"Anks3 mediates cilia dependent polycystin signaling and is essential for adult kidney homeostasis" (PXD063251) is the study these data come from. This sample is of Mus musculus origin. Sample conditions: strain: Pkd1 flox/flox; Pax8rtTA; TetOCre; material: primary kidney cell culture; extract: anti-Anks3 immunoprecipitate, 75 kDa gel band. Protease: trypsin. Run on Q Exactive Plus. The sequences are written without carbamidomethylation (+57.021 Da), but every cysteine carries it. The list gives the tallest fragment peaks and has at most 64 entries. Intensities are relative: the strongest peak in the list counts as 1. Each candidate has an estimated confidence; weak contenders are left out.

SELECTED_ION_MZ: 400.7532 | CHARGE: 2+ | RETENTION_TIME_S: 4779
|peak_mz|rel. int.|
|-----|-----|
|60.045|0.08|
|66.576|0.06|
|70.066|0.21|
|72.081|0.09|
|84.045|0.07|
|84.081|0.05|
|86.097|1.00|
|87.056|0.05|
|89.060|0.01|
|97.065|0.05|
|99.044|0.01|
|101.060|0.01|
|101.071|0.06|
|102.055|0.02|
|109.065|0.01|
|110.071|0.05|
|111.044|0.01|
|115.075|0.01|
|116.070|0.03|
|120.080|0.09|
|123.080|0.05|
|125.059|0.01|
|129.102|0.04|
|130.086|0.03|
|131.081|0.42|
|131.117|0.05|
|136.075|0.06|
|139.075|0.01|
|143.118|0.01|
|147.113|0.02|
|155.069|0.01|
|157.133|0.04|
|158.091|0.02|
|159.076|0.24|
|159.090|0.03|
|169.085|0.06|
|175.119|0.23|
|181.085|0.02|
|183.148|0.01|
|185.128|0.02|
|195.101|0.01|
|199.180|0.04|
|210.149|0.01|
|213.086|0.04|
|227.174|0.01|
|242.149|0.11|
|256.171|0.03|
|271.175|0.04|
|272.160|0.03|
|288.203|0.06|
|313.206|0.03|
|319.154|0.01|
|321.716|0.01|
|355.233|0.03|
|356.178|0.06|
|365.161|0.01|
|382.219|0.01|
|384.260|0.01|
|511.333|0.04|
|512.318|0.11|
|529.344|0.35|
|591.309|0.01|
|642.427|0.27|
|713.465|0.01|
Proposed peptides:
  SALQLLR [highly likely]
Modifications: none | Formula: C35H65N11O10 | Theoretical neutral mass: 799.4916 Da | Matched intensity: 70% | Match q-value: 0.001 | Order not fixed by the main ion series: Q4-L5
Assignments:
* 60.045 = a1
* 84.045 = Imm-Q-NH3
* 86.097 = Imm-L/I
* 101.071 = Imm-Q
* 131.081 = a2
* 157.133 = int. AL-CO
* 158.091 = y1-NH3
* 159.076 = b2
* 175.119 = y1
* 185.128 = int. AL
* 199.180 = int. LL-CO
* 227.174 = int. LL
* 242.149 = int. LQ
* 271.175 = y2-NH3
* 272.160 = b3
* 288.203 = y2
* 313.206 = y5-NH3²⁺
* 321.716 = y5²⁺
* 355.233 = int. LQL
* 384.260 = y3-NH3
* 511.333 = y4-H2O
* 512.318 = y4-NH3
* 529.344 = y4
* 642.427 = y5
* 713.465 = y6